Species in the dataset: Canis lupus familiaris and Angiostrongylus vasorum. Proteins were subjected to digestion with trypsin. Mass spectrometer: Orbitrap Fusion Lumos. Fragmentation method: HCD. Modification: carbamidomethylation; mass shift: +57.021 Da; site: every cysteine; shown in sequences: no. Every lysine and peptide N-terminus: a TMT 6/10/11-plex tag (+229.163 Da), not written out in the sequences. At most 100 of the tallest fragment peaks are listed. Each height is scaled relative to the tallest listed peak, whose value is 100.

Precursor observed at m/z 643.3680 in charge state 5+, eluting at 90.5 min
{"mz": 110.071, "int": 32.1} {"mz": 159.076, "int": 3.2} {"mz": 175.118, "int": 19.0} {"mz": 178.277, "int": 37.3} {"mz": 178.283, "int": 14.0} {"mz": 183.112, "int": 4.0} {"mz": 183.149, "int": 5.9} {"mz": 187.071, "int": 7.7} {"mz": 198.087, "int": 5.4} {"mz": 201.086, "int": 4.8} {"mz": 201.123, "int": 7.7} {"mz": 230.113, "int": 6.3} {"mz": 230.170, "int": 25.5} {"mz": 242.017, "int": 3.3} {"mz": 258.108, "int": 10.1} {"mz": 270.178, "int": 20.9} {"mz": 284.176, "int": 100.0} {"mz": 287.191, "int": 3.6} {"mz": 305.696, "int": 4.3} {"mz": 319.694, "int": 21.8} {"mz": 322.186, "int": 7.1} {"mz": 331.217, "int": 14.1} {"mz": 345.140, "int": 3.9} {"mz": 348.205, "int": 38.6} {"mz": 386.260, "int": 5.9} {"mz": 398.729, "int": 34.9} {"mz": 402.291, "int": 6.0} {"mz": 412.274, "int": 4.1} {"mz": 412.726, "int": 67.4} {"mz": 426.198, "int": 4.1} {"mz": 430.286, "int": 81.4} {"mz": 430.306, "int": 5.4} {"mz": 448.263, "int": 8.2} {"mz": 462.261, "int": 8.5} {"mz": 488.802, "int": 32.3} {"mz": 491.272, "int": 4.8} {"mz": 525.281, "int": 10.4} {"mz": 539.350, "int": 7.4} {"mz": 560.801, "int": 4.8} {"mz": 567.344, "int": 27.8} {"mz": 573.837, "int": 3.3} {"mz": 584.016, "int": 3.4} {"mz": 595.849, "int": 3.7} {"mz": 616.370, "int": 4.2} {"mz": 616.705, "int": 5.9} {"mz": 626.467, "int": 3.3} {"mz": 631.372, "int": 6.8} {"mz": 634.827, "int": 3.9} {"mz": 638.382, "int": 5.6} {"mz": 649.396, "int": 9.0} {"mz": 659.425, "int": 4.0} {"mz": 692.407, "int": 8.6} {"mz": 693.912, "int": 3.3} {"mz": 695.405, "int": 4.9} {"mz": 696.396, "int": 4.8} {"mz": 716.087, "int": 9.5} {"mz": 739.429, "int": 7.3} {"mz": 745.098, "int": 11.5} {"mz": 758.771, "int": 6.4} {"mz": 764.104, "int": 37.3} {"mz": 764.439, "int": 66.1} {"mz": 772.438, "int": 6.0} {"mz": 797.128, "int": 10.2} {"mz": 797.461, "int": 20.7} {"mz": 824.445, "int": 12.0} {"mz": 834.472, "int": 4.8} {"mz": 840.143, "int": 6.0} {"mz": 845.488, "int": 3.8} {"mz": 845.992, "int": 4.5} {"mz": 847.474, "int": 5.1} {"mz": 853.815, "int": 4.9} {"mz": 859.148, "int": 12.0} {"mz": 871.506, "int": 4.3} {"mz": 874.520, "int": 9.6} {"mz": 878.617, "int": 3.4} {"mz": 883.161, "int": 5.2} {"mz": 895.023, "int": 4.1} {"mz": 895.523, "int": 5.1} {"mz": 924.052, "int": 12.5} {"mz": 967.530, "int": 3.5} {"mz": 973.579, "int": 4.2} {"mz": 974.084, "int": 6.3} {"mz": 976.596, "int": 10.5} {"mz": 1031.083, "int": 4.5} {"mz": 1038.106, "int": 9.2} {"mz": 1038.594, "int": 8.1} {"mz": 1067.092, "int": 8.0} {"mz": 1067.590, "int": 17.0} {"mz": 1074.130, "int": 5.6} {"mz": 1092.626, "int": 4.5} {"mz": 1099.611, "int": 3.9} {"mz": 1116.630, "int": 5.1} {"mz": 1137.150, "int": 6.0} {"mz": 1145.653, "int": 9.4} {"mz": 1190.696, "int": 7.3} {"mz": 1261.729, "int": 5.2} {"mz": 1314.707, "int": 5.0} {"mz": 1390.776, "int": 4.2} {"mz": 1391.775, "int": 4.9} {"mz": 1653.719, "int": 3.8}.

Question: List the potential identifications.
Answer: TVHAGEVGSAEVVKEAVDTLKTER
Est. probability: 0.99
Competing matches: none

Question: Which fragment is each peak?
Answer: 175.12 is y1; 976.60 is y6; 488.80 is y6²⁺; 1190.70 is y8; 595.85 is y8²⁺; 1261.73 is y9; 631.37 is y9²⁺; 1390.78 is y10; 874.52 is y11²⁺; 924.05 is y12²⁺; 616.37 is y12³⁺; 973.58 is y13²⁺; 649.40 is y13³⁺; 1038.11 is y14²⁺; 692.41 is y14³⁺; 716.09 is y15³⁺; 745.10 is y16³⁺; 1145.65 is y17²⁺; 764.10 is y17³⁺; 797.13 is y18³⁺; 840.14 is y19³⁺; 859.15 is y20³⁺; 331.22 is b1; 430.29 is b2; 567.34 is b3; 284.18 is b3²⁺; 638.38 is b4; 319.69 is b4²⁺; 695.41 is b5; 348.21 is b5²⁺; 824.45 is b6; 412.73 is b6²⁺; 462.26 is b7²⁺; 412.27 is b2-H2O; 525.28 is b9-H2O²⁺; 560.80 is b10-H2O²⁺; 402.29 is a2; 539.35 is a3; 159.08 is internal SA; 187.07 is internal GE; 201.09 is internal AE; 258.11 is internal AGE; 345.14 is internal GSAE; 110.07 is Imm-H; 230.17 is cleaved tag; 616.71 is y12³⁺ 13C; 764.44 is y17³⁺ 13C; 797.46 is y18³⁺ 13C; 974.08 is y13²⁺ 13C; 1391.78 is y10 13C